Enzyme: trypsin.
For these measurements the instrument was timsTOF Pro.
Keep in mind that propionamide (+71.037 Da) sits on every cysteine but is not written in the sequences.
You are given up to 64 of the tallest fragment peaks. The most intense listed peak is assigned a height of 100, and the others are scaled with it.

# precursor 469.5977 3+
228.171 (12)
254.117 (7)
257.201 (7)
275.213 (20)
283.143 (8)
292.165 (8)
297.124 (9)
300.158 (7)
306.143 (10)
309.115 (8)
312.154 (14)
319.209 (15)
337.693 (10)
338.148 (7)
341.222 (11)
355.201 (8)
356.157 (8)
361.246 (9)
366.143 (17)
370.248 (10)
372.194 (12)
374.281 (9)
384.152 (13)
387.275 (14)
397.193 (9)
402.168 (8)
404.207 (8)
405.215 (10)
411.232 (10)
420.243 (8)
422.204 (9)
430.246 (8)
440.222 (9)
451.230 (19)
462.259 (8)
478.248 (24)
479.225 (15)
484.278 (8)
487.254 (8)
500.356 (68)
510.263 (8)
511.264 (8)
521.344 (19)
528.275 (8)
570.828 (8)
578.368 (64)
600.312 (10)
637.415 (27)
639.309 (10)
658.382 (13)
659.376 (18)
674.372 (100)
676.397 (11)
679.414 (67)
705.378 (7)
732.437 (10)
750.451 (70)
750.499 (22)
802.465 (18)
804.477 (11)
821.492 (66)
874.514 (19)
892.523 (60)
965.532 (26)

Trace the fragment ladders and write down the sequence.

The neutral mass is 1405.771 Da for the 3+ precursor at m/z 469.5977.

The y series goes from the C-terminus, and its starting value is water plus a proton (19.018):
y2 275.213: +256.195 = maybe K + K
y3 374.281: +99.068 = V
y4 521.344: +147.063 = F
y5 578.368: +57.024 = G
y6 679.414: +101.046 = T
y7 750.451: +71.037 = A
y8 821.492: +71.041 = A
y9 892.523: +71.031 = A
From: last y ion; to: whole peptide (MH+); difference: 514.26 = a stretch of undetermined residues

What the steps support is <gap 514.26>AAATGFV<gap 256.195>; they leave the rest open.

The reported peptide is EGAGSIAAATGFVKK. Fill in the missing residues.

514.26 = EGAGSI (calculated 514.239)
256.195 = KK (calculated 256.190)
Total: 1405.757 Da calculated, 1405.771 Da from the precursor.

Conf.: 0.99
Peak identities:
y2	275.213
b4-H2O	297.124
TGF internal	306.143
y3	374.281
b5-H2O	384.152
b5	402.168
TGFV internal	405.215
y4	521.344
y5	578.368
b8-H2O	639.309
y6	679.414
y7-H2O	732.437
y7	750.451
y8-NH3	804.477
y8	821.492
y9-H2O	874.514
y9	892.523